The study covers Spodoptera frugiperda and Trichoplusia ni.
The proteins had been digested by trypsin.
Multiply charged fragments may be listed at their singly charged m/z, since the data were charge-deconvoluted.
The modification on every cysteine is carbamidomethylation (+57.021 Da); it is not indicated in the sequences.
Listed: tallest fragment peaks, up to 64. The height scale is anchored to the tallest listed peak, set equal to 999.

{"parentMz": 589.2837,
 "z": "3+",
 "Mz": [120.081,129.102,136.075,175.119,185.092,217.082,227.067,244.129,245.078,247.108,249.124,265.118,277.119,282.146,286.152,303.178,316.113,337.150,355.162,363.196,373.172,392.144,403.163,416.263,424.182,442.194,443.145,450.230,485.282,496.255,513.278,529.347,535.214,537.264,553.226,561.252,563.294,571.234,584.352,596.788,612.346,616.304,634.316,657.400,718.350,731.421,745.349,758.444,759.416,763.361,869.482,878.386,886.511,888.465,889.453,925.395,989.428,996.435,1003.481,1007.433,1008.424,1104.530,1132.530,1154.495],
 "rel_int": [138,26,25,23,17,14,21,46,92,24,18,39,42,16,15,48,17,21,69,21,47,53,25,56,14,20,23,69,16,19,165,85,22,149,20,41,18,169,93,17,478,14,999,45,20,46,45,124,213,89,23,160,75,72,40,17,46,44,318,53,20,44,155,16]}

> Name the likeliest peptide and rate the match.
ERGAVVFEDEPSSTSR - firm

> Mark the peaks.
{"175.119": "y1", "363.196": "y3", "450.230": "y4", "537.264": "y5", "634.316": "y6", "763.361": "y7", "878.386": "y8", "1007.433": "y9", "1154.495": "y10", "286.152": "b2", "513.278": "b5", "612.346": "b6", "759.416": "b7", "888.465": "b8", "1003.481": "b9", "1132.530": "b10", "616.304": "y6-H2O", "745.349": "y7-H2O", "373.172": "y7-H2O^2", "989.428": "y9-H2O", "496.255": "b5-NH3", "485.282": "a5", "584.352": "a6", "731.421": "a7", "1104.530": "a10", "185.092": "int PS", "217.082": "int ED-CO", "227.067": "int ED-H2O", "245.078": "int ED", "249.124": "int FE-CO", "277.119": "int FE", "392.144": "int FED", "120.081": "F immonium"}

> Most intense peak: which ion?
m/z 634.316 is assigned as y6, that is, the last 6 residues (PSSTSR), charge 1+.

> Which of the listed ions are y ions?
y1, y3, y4, y5, y6, y7, y8, y9 and y10.